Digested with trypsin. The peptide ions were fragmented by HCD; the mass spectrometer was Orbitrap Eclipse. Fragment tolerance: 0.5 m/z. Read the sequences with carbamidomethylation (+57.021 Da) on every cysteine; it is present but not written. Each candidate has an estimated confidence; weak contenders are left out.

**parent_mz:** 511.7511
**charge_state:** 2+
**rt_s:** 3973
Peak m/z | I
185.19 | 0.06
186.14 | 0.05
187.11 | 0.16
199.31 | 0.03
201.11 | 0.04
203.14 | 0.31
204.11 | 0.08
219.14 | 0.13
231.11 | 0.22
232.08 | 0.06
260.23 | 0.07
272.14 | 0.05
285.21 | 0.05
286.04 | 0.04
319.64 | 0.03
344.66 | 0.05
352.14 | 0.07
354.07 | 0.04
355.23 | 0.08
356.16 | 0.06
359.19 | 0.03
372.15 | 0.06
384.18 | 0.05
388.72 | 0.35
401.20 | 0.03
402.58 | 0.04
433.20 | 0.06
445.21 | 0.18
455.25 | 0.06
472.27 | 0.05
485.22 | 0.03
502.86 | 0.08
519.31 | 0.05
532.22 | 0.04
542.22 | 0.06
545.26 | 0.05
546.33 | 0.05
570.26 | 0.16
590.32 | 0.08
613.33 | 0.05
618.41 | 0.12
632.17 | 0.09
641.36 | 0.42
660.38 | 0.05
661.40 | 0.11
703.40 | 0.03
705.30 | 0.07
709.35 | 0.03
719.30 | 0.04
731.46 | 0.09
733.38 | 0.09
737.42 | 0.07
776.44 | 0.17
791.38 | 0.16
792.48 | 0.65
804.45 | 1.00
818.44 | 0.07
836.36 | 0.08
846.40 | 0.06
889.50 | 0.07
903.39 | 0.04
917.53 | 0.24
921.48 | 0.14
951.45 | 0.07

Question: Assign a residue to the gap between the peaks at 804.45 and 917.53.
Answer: Here the gap is 113.08, a match for leucine or isoleucine (L/I) with its residue mass of 113.08.

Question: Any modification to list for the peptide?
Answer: Modifications to report: none.

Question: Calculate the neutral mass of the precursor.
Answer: With 1.00728 as the proton mass, (m/z − 1.00728) × 2 = 1021.488 Da.

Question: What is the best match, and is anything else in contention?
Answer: ADVFHAYLS - 0.99

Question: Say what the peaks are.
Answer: {"b2": 187.11, "y2-H2O": 201.11, "y2": 219.14, "b4": 433.20, "b5": 570.26, "y5": 590.32, "a6": 613.33, "b6": 641.36, "y6-H2O": 719.30, "y6": 737.42, "a7": 776.44, "b7": 804.45, "y7-H2O": 818.44, "y7": 836.36, "a8": 889.50, "b8": 917.53, "y8": 951.45}

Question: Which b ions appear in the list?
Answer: b2, b4, b5, b6, b7 and b8.

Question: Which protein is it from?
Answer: Cullin-associated NEDD8-dissociated protein 1 (Cand1, Q6ZQ38), residues 392 to 400.